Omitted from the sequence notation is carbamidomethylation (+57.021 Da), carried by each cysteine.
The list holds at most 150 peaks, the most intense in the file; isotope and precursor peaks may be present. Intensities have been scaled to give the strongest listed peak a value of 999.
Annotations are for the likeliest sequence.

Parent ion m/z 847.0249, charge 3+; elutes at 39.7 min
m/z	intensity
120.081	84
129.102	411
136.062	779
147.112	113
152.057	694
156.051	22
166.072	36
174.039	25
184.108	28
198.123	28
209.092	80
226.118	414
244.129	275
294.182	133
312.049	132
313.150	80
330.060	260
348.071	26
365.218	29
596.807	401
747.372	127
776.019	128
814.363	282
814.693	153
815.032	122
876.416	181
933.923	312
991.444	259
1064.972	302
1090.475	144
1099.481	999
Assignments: 120.081 Imm-F, 129.102 y1-H2O, 147.112 y1, 226.118 b2-H2O, 244.129 b2, 294.182 y2, 313.150 b3-H3PO4, 365.218 y3, 596.807 y12 2+, 747.372 y15 2+, 814.363 precursor-H3PO4 3+, 814.693 precursor-H3PO4 3+ isotope, 815.032 precursor-H3PO4 3+ 2nd isotope, 876.416 y17 2+, 933.923 y18 2+, 991.444 y19 2+, 1064.972 y20 2+, 1099.481 y21-H3PO4 2+
Ranking:
1. DKS[Phospho]FDDEESVDGNRPSSAASAFK [90%]
Formula: C102H156N29O45P; Theoretical neutral mass: 2538.0548 Da; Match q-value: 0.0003; Protein match: CLIP-associating protein 2 (CLASP2, O75122); Order taken from the database: D1-K2, S9-D11, G12-S20

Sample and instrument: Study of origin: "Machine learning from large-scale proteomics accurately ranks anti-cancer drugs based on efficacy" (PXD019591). In terms of species, the sample is from Homo sapiens. Cleaved with trypsin. Spectrometer: Q Exactive Plus.